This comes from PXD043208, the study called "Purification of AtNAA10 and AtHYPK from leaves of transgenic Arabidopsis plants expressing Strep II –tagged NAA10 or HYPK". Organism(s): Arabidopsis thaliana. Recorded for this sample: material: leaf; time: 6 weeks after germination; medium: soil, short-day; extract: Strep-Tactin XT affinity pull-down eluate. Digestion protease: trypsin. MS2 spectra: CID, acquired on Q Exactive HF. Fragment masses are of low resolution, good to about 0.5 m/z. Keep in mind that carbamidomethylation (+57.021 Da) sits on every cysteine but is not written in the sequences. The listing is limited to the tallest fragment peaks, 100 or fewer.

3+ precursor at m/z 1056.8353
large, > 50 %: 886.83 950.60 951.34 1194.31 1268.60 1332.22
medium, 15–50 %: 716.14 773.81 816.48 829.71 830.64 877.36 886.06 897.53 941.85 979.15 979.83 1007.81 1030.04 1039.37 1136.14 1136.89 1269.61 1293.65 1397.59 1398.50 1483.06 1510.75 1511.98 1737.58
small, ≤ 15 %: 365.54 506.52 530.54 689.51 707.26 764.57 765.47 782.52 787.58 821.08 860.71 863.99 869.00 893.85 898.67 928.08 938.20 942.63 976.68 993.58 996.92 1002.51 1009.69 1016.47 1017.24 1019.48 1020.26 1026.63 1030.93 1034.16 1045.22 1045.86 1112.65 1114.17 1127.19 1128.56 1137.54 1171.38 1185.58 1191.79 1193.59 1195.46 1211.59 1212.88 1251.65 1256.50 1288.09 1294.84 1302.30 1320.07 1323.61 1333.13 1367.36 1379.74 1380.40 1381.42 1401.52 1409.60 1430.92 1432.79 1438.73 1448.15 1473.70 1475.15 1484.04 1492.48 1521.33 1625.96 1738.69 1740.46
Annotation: 782.52 [y(8)] | 897.53 [y(9)] | 1026.63 [y(10)] | 1211.59 [y(12)] | 1268.60 [y(13)] | 1397.59 [y(14)] | 1510.75 [y(15)] | 1020.26 [y(19)++] | 1191.79 [y(22)++] | 1320.07 [y(24)++] | 787.58 [b(6)] | 1293.65 [b(10)] | 716.14 [b(11)++] | 886.83 [b(14)++] | 951.34 [b(15)++] | 979.83 [b(16)++] | 1194.31 [b(20)++] | 1332.22 [b(22)++] | 1483.06 [b(26)++] | 765.47 [y(8)-NH3] | 1137.54 [y(11)-NH3] | 1193.59 [y(12)-H2O] | 1251.65 [y(13)-NH3] | 1112.65 [b(9)-H2O] | 1438.73 [b(25)-H2O++] | 898.67 [y(9) M+1] | 1269.61 [y(13) M+1] | 1294.84 [b(10) M+1] | 1398.50 [y(14) M+1]
Top hit: MRLEKEIETYHN(deam)LLEGGQEDFESSGAGK [medium]; alternatively MRLEKEIETYHNLLEGGQ(deam)EDFESSGAGK [very low]; alternatively MRLEKEIETYHNLLEGGQEDFESSGAGK selected as M+1 [very low]
From protein: Keratin, type I cytoskeletal 9 (KRT9, P35527); Protein positions: 445-472; Observed mass: 3167.484 Da